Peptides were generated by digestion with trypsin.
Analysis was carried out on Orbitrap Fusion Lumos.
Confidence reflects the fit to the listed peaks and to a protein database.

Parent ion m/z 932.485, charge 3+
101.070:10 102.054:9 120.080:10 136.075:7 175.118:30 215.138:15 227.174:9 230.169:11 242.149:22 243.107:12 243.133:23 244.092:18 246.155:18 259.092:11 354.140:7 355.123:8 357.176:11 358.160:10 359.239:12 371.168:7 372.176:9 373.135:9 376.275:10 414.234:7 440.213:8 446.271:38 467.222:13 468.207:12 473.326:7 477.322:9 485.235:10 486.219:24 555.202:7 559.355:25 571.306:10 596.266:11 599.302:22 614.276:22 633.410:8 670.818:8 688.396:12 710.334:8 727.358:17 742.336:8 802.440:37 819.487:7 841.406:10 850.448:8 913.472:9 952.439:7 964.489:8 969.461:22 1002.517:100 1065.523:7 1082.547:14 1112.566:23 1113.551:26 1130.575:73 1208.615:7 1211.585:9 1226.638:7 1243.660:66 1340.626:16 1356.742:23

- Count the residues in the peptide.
  25 residues in total.

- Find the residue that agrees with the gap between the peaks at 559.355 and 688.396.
  A difference of 129.041 is observed; it matches glutamate (E), residue mass 129.043.

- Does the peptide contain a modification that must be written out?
  No reportable modification.

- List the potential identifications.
  LEDQLQGGQLEEVILQAENELSLAR 99%

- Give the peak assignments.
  {"imm(Q)": 101.070, "imm(E)": 102.054, "y1": 175.118, "a2": 215.138, "int IL": 227.174, "int QL": 242.149, "int QGG": 243.107, "b2": 243.133, "int DQ": 244.092, "y2": 246.155, "int EE": 259.092, "int EDQ-H2O": 355.123, "int DQL": 357.176, "b3": 358.160, "y3": 359.239, "int QGGQ": 371.168, "int LEE": 372.176, "int EDQ": 373.135, "y4": 446.271, "b4-H2O": 468.207, "int DQLQ": 485.235, "b4": 486.219, "y5": 559.355, "a5": 571.306, "b5": 599.302, "y6": 688.396, "b6-NH3": 710.334, "b6": 727.358, "y7": 802.440, "b8": 841.406, "y8-H2O": 913.472, "b9-NH3": 952.439, "b9": 969.461, "y9": 1002.517, "b10-NH3": 1065.523, "b10": 1082.547, "y10-H2O": 1112.566, "y10-NH3": 1113.551, "y10": 1130.575, "b11": 1211.585, "y11-NH3": 1226.638, "y11": 1243.660, "b12": 1340.626, "y12": 1356.742}